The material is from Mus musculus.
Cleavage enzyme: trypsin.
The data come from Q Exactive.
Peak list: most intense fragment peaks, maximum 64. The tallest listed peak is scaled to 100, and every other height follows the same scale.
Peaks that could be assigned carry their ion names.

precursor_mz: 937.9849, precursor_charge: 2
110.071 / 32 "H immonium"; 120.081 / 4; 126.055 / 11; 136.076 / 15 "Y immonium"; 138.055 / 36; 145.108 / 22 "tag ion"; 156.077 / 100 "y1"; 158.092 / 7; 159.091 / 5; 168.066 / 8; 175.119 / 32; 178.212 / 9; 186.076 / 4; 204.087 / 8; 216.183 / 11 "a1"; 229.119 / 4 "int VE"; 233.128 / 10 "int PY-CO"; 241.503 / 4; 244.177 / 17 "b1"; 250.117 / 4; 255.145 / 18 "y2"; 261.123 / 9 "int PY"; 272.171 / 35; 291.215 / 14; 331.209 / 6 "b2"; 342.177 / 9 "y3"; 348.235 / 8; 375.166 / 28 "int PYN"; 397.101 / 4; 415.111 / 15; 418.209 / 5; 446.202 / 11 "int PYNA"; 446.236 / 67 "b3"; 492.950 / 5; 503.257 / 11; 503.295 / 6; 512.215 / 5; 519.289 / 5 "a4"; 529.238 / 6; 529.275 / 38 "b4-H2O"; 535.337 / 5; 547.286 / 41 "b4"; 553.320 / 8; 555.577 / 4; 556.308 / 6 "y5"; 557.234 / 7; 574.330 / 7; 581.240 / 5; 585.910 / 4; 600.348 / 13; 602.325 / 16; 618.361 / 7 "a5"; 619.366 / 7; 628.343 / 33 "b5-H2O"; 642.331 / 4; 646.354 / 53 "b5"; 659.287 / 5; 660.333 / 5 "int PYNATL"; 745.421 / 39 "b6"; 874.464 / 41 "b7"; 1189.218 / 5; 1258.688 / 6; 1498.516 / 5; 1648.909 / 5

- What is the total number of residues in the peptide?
  Its length is 16 residues.

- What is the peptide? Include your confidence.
  (itraq4)-VSDTVVEPYNATLSVH
Conf.: 99%